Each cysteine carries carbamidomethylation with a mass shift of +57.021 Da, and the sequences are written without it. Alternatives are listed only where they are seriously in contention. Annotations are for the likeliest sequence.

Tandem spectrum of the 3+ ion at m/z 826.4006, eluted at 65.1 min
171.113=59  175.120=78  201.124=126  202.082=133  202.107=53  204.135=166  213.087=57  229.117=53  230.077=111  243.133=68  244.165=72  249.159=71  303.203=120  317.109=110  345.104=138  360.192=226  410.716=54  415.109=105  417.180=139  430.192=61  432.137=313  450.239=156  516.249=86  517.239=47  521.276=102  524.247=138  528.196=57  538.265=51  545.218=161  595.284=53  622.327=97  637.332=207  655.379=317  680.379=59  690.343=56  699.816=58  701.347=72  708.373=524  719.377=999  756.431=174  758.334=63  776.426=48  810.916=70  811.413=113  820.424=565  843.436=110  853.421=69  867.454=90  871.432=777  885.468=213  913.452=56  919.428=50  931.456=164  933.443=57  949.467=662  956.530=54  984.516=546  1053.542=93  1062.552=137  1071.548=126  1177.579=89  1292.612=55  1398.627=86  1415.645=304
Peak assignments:
204.135 y2 +GK
303.203 y3 +V
450.239 y4 +M[Oxidation]
521.276 y5 +A
622.327 y6 +T
719.377 y7 +P
360.192 y7++
820.424 y8 +T
410.716 y8++
949.467 y9 +E
1062.552 y10 +I
1177.579 y11 +D
1292.612 y12 +D
171.113 b2 +GI
524.247 b5 +THD
637.332 b6 +L
708.373 b7 +A
871.432 b8 +Y
984.516 b9 +L
1071.548 b10 +S
1415.645 b13 +NDD
655.379 y7-CH4SO
756.431 y8-CH4SO
885.468 y9-CH4SO
931.456 y9-H2O
853.421 b8-H2O
1053.542 b10-H2O
1398.627 b13-NH3
699.816 b13-NH3++
919.428 b17-H2O++
244.165 a3
843.436 a8
201.124 internal LS
202.082 internal SN
229.117 internal DL
230.077 internal ND
243.133 internal IE
317.109 internal SND
345.104 internal NDD
417.180 internal PTAM[Oxidation]
430.192 internal LSND
432.137 internal SNDD
516.249 internal PTAM[Oxidation]V
Peptide candidates:
- GITHDLAYLSNDDIETPTAM[Oxidation]VGK (confident)
Modified residues: oxidation on M20
Chemical formula: C106H169N27O39S
Calculated monoisotopic mass: 2476.1792 Da
Matched intensity: 86%
Backbone bonds with an ion: 18 of 22
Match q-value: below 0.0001
Protein match: Glutaredoxin 2 (Esi_0256_0009, D7FTR2)
Residues: 40-62
Species: Ectocarpus siliculosus
Neutral mass: 2476.180 Da
Order not shown by the fragments: G1-I2, T3-D5, G22-K23

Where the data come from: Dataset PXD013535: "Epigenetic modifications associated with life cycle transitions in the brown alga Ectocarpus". Source species: Ectocarpus siliculosus. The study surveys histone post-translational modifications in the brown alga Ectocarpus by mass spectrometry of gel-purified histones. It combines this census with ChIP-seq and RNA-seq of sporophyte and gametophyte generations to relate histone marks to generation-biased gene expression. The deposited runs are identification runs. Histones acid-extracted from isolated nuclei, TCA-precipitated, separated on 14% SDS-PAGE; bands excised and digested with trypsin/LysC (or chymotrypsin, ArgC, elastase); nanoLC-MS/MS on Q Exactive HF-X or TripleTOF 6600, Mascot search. The sample: strain: Ec32; material: histones from isolated nuclei; extract: acid-extracted histones, SDS-PAGE gel band, protease digest. Proteolysis: trypsin. The spectra come from Q Exactive HF-X, and fragmentation was by HCD.